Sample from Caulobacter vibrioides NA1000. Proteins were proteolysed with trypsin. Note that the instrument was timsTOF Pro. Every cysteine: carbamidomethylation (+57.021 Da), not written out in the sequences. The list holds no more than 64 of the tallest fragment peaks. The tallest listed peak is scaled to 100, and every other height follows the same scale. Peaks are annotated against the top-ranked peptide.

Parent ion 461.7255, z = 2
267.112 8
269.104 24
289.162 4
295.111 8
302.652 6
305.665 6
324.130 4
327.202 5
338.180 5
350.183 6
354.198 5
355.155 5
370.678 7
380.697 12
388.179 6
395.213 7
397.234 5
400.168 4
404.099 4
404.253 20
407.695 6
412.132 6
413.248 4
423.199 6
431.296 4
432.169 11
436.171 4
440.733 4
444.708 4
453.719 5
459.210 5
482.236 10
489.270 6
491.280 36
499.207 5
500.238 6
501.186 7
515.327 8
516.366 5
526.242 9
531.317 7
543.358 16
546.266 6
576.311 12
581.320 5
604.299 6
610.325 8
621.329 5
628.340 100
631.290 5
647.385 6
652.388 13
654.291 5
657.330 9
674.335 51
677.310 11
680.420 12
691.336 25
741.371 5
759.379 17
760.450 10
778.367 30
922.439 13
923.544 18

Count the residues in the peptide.
Residue count: 8.

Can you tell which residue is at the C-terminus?
K (lysine).

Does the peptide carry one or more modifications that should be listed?
No modifications to list.

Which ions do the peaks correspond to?
m/z 404.253: y4
m/z 491.280: y5
m/z 628.340: y6
m/z 759.379: y7
m/z 295.111: b2
m/z 432.169: b3
m/z 610.325: y6-H2O
m/z 305.665: y6-H2O^2
m/z 741.371: y7-H2O
m/z 501.186: b4-H2O
m/z 267.112: a2
m/z 922.439: parent
m/z 338.180: HSL internal

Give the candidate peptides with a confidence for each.
YMHSLGSK
Reliability: 0.95

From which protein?
Cytochrome c2 (CCNA_03030, A0A0H3CC26), residues 167 to 174.